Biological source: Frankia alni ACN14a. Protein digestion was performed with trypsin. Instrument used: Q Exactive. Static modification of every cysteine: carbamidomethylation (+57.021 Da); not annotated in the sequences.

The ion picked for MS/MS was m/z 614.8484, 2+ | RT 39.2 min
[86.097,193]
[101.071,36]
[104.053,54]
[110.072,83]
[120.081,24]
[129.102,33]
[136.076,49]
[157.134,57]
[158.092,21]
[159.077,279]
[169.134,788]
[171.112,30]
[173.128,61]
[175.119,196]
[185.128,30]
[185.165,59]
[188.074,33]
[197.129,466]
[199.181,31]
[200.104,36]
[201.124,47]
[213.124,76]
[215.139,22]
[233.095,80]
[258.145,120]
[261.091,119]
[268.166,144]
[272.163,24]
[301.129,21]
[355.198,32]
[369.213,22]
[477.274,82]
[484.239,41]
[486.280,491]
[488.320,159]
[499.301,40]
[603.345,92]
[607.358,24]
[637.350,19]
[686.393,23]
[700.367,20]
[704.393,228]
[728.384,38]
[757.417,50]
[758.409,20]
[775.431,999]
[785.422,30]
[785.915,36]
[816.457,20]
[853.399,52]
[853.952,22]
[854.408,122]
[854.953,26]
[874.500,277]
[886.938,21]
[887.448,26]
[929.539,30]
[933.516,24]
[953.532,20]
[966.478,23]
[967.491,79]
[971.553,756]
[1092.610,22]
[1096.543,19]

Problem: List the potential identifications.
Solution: TGVPVATDTLVR (confidence 99%)

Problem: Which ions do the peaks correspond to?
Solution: 86.097 = Imm-L/I; 158.092 = y1-NH3; 159.077 = b2; 169.134 = int VP-CO; 171.112 = int VA; 175.119 = y1; 197.129 = int VP; 215.139 = int TL; 258.145 = b3; 268.166 = int PVA; 272.163 = int VAT; 355.198 = b4; 369.213 = int PVAT; 477.274 = y9-H2O(2+); 484.239 = int PVATD; 486.280 = y9(2+); 488.320 = y4; 603.345 = y5; 704.393 = y6; 757.417 = y7-H2O; 758.409 = y7-NH3; 775.431 = y7; 874.500 = y8; 971.553 = y9

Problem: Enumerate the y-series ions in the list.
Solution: y1, y4, y5, y6, y7, y8 and y9.

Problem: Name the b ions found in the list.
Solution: b2, b3 and b4.